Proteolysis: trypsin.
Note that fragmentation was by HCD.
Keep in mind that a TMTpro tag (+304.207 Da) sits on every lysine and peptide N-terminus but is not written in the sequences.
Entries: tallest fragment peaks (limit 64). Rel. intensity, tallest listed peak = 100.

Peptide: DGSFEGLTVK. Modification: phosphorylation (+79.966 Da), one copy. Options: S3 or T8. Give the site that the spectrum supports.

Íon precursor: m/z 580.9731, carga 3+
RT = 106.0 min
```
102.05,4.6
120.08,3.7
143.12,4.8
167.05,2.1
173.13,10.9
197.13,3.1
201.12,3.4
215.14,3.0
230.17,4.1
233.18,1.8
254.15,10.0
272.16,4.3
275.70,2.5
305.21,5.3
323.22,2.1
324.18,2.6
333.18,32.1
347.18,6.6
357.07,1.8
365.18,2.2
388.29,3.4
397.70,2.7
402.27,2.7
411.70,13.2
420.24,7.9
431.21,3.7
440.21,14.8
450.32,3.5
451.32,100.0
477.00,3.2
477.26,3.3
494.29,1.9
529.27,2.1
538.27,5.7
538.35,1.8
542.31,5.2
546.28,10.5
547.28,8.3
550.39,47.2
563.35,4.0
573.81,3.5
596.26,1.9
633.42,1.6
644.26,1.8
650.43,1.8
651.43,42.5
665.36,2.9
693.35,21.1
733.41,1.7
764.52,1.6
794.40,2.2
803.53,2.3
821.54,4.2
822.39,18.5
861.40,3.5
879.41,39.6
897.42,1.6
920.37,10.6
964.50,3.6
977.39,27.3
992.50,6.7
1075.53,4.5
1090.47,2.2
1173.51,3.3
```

The assignment to S3 agrees with y3 at 651.43, b5 at 920.37 and b6 at 977.39, while the assignment to T8 does not. It is on S3, making the peptide DGS(ph)FEGLTVK.

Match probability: 0.99
Fragment ions:
  102.05 imm E
  120.08 imm F
  173.13 int. TV-CO
  197.13 int. LT-H2O
  201.12 int. TV
  215.14 int. LT
  254.15 int. GLT-H2O
  272.16 int. GLT
  275.70 y2^2
  305.21 intact tag
  402.27 y5-H2O^2
  420.24 b1
  451.32 y1
  477.26 b2
  546.28 b3-H3PO4
  550.39 y2
  633.42 y3-H2O
  644.26 b3
  651.43 y3
  693.35 b4-H3PO4
  764.52 y4
  803.53 y5-H2O
  821.54 y5
  822.39 b5-H3PO4
  879.41 b6-H3PO4
  920.37 b5
  977.39 b6
  992.50 b7-H3PO4
  1090.47 b7
  1173.51 b8-H2O